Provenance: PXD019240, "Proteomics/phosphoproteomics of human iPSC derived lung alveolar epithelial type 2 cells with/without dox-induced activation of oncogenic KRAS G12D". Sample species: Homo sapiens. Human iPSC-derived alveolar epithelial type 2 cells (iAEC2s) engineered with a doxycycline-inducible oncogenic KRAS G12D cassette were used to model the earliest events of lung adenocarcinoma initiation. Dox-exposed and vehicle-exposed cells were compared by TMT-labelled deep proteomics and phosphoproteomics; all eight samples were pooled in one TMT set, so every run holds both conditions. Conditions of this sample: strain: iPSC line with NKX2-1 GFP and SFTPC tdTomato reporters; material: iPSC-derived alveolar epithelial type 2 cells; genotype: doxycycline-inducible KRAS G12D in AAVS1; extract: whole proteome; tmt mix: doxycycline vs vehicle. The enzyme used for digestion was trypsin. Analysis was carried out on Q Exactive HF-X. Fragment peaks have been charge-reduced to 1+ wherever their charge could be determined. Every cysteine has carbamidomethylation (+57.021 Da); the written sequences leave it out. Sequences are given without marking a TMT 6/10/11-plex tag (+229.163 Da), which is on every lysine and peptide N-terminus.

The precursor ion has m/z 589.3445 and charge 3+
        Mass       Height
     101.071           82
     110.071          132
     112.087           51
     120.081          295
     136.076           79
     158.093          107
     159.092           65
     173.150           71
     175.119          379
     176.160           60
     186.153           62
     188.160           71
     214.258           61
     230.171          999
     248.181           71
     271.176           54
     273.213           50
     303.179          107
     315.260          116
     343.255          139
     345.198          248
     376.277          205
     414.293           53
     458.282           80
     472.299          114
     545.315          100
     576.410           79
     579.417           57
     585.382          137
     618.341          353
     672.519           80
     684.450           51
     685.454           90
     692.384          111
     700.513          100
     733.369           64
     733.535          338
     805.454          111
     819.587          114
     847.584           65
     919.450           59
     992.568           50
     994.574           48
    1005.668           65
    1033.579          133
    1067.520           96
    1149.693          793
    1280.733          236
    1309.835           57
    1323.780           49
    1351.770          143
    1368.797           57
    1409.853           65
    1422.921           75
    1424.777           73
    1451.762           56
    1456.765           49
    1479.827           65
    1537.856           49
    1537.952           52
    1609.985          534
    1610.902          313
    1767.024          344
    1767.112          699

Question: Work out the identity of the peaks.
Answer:
| m/z | ion |
|---|---|
| 175.119 | y1 +R |
| 618.341 | y5 |
| 733.369 | y6 +D |
| 919.450 | y7 +W |
| 343.255 | b1 +L |
| 700.513 | b2 +K |
| 847.584 | b3 +F |
| 158.093 | y1-NH3 |
| 271.176 | y2-NH3 |
| 315.260 | a1 |
| 672.519 | a2 |
| 819.587 | a3 |
| 101.071 | imm Q |
| 112.087 | imm R-NH3 |
| 120.081 | imm F |
| 159.092 | imm W |
| 230.171 | intact tag |

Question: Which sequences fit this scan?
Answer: LKFWDMAQLR
P(correct): 0.99

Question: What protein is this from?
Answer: WD repeat-containing protein 55 (WDR55, Q9H6Y2), residues 319 to 328.